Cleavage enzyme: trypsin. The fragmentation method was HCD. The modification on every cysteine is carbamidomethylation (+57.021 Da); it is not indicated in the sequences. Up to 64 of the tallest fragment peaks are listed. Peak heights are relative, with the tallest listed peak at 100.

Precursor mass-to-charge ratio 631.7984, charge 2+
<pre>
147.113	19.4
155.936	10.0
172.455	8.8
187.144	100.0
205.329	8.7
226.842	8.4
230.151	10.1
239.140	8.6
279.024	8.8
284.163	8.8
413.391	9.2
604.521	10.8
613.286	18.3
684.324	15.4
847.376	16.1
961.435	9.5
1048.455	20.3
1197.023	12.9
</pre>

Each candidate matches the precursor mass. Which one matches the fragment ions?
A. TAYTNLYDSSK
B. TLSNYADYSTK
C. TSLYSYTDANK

B; TLSNYADYSTK. Matched ions (b and y): 1 for A, 6 for B and 2 for C.

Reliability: 99%
Matched peaks: 147.113 -> y(1), 187.144 -> a(2), 230.151 -> y(2)-18, 284.163 -> b(3)-18, 613.286 -> y(5), 684.324 -> y(6), 847.376 -> y(7), 961.435 -> y(8), 1048.455 -> y(9)